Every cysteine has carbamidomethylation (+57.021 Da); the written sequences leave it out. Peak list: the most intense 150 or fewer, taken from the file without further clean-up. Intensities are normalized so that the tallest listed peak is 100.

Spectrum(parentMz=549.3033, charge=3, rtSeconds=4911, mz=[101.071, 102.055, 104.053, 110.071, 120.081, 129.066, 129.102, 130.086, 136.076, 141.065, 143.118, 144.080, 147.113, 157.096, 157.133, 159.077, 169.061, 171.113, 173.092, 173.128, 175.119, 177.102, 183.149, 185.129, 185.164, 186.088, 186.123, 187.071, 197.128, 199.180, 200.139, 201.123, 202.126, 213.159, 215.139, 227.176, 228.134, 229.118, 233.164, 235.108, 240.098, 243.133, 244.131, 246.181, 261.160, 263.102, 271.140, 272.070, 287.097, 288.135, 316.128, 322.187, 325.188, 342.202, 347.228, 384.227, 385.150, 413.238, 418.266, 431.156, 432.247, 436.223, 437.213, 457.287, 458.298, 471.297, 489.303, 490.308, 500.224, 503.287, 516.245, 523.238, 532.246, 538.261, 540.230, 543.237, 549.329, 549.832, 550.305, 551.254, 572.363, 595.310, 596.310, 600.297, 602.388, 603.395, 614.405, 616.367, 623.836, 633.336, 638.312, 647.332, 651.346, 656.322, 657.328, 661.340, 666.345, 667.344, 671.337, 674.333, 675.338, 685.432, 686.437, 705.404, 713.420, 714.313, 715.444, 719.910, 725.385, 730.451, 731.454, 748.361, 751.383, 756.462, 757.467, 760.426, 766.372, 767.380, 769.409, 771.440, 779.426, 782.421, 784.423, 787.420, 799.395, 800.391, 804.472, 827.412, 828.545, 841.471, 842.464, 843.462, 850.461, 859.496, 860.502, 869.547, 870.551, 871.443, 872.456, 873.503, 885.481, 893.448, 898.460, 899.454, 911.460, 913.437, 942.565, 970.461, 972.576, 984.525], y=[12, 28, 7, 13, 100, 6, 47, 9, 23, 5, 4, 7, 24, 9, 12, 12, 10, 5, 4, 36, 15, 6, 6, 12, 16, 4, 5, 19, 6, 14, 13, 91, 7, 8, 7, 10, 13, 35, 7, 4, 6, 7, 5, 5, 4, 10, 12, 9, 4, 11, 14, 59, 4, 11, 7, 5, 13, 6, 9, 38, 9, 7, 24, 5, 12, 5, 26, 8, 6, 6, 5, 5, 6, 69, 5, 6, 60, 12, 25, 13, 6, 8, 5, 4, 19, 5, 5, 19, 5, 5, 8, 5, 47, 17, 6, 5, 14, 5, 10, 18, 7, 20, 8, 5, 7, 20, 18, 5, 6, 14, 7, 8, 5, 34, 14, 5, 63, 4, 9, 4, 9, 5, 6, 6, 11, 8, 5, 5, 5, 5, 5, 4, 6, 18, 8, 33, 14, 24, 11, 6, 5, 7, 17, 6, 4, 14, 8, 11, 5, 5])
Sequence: EDKSTIIEQIAATVK - very strong
Elemental formula: C71H124N18O26
Calculated monoisotopic mass: 1644.8934 Da
Precursor neutral mass: 1644.888 Da
Order taken from the database: E1-I6
Matched peaks: 147.113: y1, 246.181: y2, 347.228: y3, 418.266: y4, 489.303: y5, 602.388: y6, 730.451: y7, 859.496: y8, 972.576: y9, 674.333: b6, 787.420: b7, 129.102: y1-H2O, 130.086: y1-NH3, 201.123: y4-NH3 2+, 471.297: y5-H2O, 713.420: y7-NH3, 841.471: y8-H2O, 842.464: y8-NH3, 543.237: b5-H2O, 656.322: b6-H2O, 769.409: b7-H2O, 898.460: b8-H2O, 102.055: a1, 244.131: AAT internal, 384.227: QIAA internal, 101.071: Q immonium, 490.308: y5 13C, 603.395: y6 13C, 657.328: b6-H2O 13C, 675.338: b6 13C, 731.454: y7 13C, 843.462: y8-NH3 13C, 860.502: y8 13C
Probably mixed in: EGFDLTDFR/2 at m/z 550.26, with 175.119: y1, 187.071: b2, 322.187: y2, 437.213: y3, 538.261: y4, 651.346: y5, 766.372: y6, 913.437: y7, 970.461: y8

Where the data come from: Proteolytic enzyme: trypsin. Instrument used: Orbitrap Exploris 480. Fragmentation used: HCD.